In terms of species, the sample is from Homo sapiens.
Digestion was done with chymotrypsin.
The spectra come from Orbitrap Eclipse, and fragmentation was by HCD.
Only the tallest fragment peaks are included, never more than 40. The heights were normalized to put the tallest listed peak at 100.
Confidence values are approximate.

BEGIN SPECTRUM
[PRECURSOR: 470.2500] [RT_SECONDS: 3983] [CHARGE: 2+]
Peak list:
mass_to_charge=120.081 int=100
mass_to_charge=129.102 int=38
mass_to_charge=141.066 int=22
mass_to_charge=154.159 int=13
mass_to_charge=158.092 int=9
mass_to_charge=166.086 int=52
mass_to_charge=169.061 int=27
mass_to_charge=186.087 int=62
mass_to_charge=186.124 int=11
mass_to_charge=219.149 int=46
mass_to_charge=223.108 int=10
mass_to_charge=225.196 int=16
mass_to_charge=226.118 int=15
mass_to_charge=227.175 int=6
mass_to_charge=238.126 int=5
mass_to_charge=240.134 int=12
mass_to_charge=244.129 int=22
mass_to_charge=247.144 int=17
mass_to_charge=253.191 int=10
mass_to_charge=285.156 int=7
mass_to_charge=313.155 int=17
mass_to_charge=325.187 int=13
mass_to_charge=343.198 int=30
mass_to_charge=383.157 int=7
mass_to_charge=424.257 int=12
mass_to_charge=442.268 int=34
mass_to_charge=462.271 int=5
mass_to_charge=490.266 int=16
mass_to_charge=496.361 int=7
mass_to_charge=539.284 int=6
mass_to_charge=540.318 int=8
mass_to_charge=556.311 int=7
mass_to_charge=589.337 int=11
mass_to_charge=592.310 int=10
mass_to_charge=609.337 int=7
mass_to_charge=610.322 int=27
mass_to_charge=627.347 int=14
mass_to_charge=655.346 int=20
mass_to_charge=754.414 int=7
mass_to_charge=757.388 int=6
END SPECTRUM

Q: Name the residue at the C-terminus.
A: F = phenylalanine.

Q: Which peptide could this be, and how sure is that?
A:
  ANVDKVFF (99%)

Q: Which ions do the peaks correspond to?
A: [(166.086, "y1"), (313.155, "y2"), (540.318, "y4"), (655.346, "y5"), (754.414, "y6"), (186.087, "b2"), (285.156, "b3"), (627.347, "b6"), (169.061, "b2-NH3"), (383.157, "b4-NH3"), (609.337, "b6-H2O"), (610.322, "b6-NH3"), (757.388, "b7-NH3"), (158.092, "a2"), (219.149, "internal-VF-CO"), (244.129, "internal-DK"), (247.144, "internal-VF"), (343.198, "internal-VDK"), (442.268, "internal-VDKV"), (490.266, "internal-DKVF"), (120.081, "immonium F")]

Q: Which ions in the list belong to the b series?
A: b2, b3 and b6.